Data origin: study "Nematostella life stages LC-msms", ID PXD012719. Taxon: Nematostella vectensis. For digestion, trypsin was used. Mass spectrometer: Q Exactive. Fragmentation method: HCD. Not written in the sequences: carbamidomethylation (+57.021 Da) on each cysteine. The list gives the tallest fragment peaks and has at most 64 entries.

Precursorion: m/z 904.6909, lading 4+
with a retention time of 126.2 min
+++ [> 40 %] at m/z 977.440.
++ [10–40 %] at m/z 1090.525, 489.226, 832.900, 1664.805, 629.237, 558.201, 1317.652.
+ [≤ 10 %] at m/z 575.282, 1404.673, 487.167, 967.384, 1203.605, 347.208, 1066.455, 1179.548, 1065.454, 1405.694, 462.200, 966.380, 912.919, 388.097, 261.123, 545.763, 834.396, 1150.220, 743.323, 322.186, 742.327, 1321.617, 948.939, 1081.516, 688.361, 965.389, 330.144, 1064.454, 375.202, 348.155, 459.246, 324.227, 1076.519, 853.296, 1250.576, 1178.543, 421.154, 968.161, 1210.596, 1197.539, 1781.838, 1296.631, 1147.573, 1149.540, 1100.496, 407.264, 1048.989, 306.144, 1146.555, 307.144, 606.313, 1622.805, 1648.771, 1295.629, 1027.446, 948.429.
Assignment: AVGFTDEDFSKPIITVACPYSNILPCNFHFR
Match confidence: 0.90
Precursor mass error: +0.5 ppm; Share of listed intensity explained: 62%; Species: Nematostella vectensis; Observed mass: 3614.734 Da
Peaks accounted for:
  977.440 y(7)
  1090.525 y(8)
  489.226 y(7)^2
  832.900 y(13)^2
  1664.805 y(13)
  1317.652 y(10)
  575.282 internal PYSNI
  1404.673 y(11)
  1203.605 y(9)
  347.208 a(4)
  462.200 internal PYSN
  912.919 y(14)^2
  261.123 internal PY
  545.763 y(8)^2
  322.186 y(2)
  688.361 internal PYSNIL
  330.144 internal PYS-H2O
  375.202 b(4)
  348.155 internal PYS
  459.246 y(3)
  324.227 internal PII
  421.154 internal CPY
  1197.539 b(11)
  306.144 internal GFT
  606.313 y(4)
  948.429 y(15)^2